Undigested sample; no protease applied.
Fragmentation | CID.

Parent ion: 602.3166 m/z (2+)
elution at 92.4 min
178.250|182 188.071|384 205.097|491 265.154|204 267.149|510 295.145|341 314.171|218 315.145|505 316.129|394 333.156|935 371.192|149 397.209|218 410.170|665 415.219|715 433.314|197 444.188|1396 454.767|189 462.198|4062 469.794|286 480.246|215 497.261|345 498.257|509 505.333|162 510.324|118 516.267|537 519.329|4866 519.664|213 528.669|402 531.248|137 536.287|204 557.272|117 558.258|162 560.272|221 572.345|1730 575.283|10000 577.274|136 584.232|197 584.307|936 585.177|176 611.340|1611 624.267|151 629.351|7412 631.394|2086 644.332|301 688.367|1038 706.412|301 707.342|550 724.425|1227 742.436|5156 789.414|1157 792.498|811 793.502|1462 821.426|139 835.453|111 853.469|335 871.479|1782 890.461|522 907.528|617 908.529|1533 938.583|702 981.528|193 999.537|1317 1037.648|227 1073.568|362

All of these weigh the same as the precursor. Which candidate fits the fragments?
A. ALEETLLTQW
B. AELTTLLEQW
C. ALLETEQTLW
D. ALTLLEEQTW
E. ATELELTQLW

B, which is AELTTLLEQW.

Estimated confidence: high
Labelled peaks: 205.097 y1, 314.171 b3, 315.145 y2-H2O, 316.129 y2-NH3, 333.156 y2, 371.192 internal LEQ, 397.209 b4-H2O, 415.219 b4, 444.188 y3-H2O, 462.198 y3, 498.257 b5-H2O, 516.267 b5, 557.272 y4-H2O, 558.258 y4-NH3, 575.283 y4, 611.340 b6-H2O, 629.351 b6, 688.367 y5, 724.425 b7-H2O, 742.436 b7, 789.414 y6, 853.469 b8-H2O, 871.479 b8, 890.461 y7, 981.528 b9-H2O, 999.537 b9
Probably mixed in: FFDPSLLHLL (2+), giving 295.145 b2, 410.170 b3, 707.342 b6, 792.498 y7, 907.528 y8